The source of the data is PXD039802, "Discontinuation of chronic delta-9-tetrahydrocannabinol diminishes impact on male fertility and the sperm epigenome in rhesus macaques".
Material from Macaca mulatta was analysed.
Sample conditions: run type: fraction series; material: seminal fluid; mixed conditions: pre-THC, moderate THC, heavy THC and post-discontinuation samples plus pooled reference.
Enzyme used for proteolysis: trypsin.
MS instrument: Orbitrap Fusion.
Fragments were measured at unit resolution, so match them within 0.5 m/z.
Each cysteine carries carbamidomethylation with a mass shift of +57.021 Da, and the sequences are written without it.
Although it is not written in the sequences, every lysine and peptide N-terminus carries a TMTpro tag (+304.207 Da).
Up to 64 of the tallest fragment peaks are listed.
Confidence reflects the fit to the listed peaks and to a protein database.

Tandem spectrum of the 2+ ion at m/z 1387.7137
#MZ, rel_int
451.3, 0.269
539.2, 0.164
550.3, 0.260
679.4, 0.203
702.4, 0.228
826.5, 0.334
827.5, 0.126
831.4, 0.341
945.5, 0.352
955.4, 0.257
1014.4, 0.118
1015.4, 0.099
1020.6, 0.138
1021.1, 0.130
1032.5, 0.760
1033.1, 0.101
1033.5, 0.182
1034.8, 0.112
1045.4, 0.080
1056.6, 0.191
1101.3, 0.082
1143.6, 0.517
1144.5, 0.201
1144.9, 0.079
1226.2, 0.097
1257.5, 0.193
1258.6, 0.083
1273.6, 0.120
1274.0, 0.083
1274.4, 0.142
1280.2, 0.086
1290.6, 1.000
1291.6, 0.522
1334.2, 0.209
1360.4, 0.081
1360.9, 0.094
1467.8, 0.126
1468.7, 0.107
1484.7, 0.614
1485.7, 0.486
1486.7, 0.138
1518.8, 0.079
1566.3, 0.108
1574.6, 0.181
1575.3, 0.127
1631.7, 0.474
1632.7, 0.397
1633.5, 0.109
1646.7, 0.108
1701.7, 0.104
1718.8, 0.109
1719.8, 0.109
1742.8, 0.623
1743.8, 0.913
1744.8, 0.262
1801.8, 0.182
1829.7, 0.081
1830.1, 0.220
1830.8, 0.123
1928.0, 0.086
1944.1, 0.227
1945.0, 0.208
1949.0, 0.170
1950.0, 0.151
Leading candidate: AYYENSPQQVFSTEFEVK
Probability correct: 0.99
Modifications: only the fixed ones
Formula: C115[13C]14H190N24[15N]4O39
Monoisotopic mass: 2773.4096 Da
Matched intensity: 69%
Backbone bonds with an ion: 14 of 17
Precursor neutral mass: 2773.413 Da
Residues the ladder does not order: A1-Y2, P7-Q8, Q9-V10
Marked peaks: y8 (1290.6), b6 (1032.5), y12 (1742.8), b10 (1484.7), y8 iso1 (1291.6), y7 (1143.6), b10 iso1 (1485.7), b11 (1631.7), b11 iso1 (1632.7), b5 (945.5), b4 (831.4), y4 (826.5), y1 (451.3), y2 (550.3), y5 (955.4), b3 (702.4), y14 (1944.1), y14 iso1 (1945.0), y3 (679.4), y7 iso1 (1144.5), b8 (1257.5), y6 (1056.6), b13-H2O (1801.8), b14 (1949.0), b2 (539.2), b14 iso1 (1950.0), y4 iso1 (827.5), y8-NH3 (1273.6), b6-H2O (1014.4), b12 (1718.8), b12 iso1 (1719.8), b12-NH3 (1701.7), b8 iso1 (1258.6)